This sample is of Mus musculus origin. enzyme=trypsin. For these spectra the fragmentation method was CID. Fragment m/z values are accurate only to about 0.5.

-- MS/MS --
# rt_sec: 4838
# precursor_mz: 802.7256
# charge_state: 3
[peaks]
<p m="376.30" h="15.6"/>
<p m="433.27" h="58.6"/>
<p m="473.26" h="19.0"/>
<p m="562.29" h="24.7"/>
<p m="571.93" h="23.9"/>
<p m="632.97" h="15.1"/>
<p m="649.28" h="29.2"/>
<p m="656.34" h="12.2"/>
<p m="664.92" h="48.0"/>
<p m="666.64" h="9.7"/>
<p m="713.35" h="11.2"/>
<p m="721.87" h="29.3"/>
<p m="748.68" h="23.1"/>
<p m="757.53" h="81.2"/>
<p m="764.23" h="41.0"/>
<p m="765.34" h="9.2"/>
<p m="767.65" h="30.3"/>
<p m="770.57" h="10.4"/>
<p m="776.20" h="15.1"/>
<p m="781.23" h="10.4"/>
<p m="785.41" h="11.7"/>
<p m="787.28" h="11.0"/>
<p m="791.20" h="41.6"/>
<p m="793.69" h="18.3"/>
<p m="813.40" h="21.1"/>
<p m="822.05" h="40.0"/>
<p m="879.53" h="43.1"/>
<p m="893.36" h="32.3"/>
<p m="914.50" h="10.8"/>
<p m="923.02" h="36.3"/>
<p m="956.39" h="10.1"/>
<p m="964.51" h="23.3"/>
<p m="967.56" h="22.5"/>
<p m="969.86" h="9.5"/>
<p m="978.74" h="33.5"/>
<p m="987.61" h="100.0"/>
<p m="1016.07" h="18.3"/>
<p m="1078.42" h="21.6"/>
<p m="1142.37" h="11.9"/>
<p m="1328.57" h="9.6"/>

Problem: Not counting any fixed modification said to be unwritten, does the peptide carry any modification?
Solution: Yes. Mods: a TMT 6/10/11-plex tag on K2 and a TMT 6/10/11-plex tag on K16.

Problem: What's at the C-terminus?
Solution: Lysine, written K.

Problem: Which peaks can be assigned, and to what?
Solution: y1+ +K(+229.16) = 376.30, y2+ +G = 433.27, y3+ +E = 562.29, y4+ +S = 649.28, y5+ +D = 764.23, y6+ +E = 893.36, y7+ +A = 964.51, y8+ +N = 1078.42, y9++ +W = 632.97, y14++ = 967.56, b2+ +DK(+229.16) = 473.26, b6+ = 956.39, b7++ +W = 571.93, b8+ +W = 1328.57, b8++ = 664.92, b9++ +N = 721.87, b10++ +A = 757.53, b11++ +E = 822.05, b12++ +D = 879.53, b13++ +S = 923.02, b14++ +E = 987.61, b15++ +G = 1016.07, y5+ isotope = 765.34

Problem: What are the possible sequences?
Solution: DK(+229.16)PEEQWWNAEDSEGK(+229.16)
Certainty: secure